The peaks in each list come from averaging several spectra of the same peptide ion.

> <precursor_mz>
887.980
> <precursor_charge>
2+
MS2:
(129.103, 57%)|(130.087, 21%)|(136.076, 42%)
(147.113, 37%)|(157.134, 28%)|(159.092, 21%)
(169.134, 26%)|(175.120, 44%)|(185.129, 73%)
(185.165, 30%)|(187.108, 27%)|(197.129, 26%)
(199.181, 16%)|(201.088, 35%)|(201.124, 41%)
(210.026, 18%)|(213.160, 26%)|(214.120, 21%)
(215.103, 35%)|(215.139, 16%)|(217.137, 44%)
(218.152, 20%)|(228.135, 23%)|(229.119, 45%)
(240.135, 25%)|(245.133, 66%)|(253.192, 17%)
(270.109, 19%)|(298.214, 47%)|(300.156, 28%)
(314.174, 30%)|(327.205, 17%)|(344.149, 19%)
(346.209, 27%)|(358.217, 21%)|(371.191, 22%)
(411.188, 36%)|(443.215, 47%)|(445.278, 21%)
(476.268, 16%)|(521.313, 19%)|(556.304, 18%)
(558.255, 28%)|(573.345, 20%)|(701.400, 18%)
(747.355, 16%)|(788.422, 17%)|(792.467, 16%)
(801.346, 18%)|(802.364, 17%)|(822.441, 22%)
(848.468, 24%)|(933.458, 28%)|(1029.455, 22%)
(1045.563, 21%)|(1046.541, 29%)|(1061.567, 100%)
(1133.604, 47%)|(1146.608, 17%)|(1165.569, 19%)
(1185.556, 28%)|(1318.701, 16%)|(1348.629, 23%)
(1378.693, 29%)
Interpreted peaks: 129.103 is y1-H2O; 130.087 is y1-NH3; 147.113 is y1; 157.134 is a2; 185.129 is b2; 298.214 is b3; 327.205 is IVN internal; 346.209 is y3; 445.278 is y4; 556.304 is y5-NH3; 573.345 is y5; 701.400 is y6; 822.441 is y15-H2O(2+); 848.468 is y7; 1133.604 is y10; 1378.693 is y12
Peptide call: IAIVNMGS[Formyl]LFQQVAQK, high, 98%
Chemical formula: C79H131N21O23S | Calculated mass: 1773.9447 Da | Share of listed intensity explained: 27% | Protein's organism: Escherichia coli | Order not shown by the fragments: I1-A2, N5-M6, G7-L9, A14-Q15

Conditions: Sampled organism(s): Escherichia coli. Fragmented by HCD.